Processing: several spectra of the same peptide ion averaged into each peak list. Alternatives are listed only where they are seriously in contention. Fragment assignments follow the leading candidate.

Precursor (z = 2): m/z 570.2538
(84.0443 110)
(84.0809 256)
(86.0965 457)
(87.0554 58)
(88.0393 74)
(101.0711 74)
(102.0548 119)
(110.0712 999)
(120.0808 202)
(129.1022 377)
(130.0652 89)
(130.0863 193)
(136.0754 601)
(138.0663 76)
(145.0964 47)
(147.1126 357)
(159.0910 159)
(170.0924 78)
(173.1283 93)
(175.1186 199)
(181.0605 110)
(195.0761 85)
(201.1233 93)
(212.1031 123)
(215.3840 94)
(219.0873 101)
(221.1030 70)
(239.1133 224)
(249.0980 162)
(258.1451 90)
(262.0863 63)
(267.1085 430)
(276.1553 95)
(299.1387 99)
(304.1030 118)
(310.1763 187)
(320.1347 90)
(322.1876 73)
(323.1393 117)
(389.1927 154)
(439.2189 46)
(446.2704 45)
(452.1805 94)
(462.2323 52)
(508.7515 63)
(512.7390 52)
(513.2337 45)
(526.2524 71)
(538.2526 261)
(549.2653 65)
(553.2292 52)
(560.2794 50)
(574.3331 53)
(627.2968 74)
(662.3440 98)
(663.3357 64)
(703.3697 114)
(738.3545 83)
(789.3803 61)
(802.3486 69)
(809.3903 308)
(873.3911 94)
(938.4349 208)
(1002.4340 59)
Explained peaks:
147.1126,y1+
276.1553,y2+
439.2189,y3+
526.2524,y4+
627.2968,y5+
513.2337,y8++
212.1031,b2+
129.1022,y1-H2O+
130.0863,y1-NH3+
258.1451,y2-H2O+
195.0761,b2-NH3+
87.0554,a1+
299.1387,a3+
84.0443,imm(E-H2O)
84.0809,imm(K-NH3)
102.0548,imm(E)
136.0754,imm(Y)
159.0910,imm(W)
Peptide: NPN(deam)WTSYEK
How sure: 95%
Could also be: n/a
Modified residues: deamidation on N3 | Formula: C51H70N12O18 | Calculated monoisotopic mass: 1138.4931 Da | Share of listed intensity explained: 32% | Bonds covered: 7 of 8 | Species: Escherichia coli

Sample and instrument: The sample analysed here came from Escherichia coli. Fragmentation mode: HCD.